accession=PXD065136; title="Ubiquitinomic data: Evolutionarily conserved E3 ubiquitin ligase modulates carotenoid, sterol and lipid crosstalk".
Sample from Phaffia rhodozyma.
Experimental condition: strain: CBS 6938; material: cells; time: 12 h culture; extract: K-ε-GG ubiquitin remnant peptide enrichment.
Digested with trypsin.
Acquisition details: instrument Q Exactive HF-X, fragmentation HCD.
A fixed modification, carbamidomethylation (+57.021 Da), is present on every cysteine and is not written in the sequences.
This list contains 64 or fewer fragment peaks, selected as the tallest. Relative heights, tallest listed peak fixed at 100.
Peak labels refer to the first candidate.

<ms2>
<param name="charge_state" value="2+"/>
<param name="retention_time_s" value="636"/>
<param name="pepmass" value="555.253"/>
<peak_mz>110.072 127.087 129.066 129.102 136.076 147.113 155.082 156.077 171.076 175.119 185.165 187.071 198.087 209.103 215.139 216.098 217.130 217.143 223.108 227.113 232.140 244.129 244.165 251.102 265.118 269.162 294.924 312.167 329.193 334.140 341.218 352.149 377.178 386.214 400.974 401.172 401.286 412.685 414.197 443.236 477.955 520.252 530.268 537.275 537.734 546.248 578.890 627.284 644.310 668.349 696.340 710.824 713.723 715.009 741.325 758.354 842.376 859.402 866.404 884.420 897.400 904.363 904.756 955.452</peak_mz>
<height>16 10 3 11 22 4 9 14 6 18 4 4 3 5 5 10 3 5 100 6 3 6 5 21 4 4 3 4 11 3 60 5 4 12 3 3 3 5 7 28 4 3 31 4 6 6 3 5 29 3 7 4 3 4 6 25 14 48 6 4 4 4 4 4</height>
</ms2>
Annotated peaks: 175.119 y1+ +R | 232.140 y2+ +G | 329.193 y3+ +P | 386.214 y4+ +G | 443.236 y5+ +G | 530.268 y6+ +S | 644.310 y7+ +N | 758.354 y8+ +N | 859.402 y9+ +T | 251.102 b2+ +SY | 352.149 b3+ +T | 312.167 y3-NH3+ | 627.284 y7-NH3+ | 741.325 y8-NH3+ | 842.376 y9-NH3+ | 334.140 b3-H2O+ | 223.108 a2+ | 546.248 prec-H2O++ | 127.087 internal GP-CO | 155.082 internal GP | 198.087 internal TN-H2O | 216.098 internal TN | 265.118 internal YT | 136.076 Y immonium
Peptide call: SYTNNSGGPGR (almost certain, 99%)
Elemental formula: C44H68N16O18; Calculated monoisotopic mass: 1108.4897 Da; Explained intensity: 63%; Organism: Phaffia rhodozyma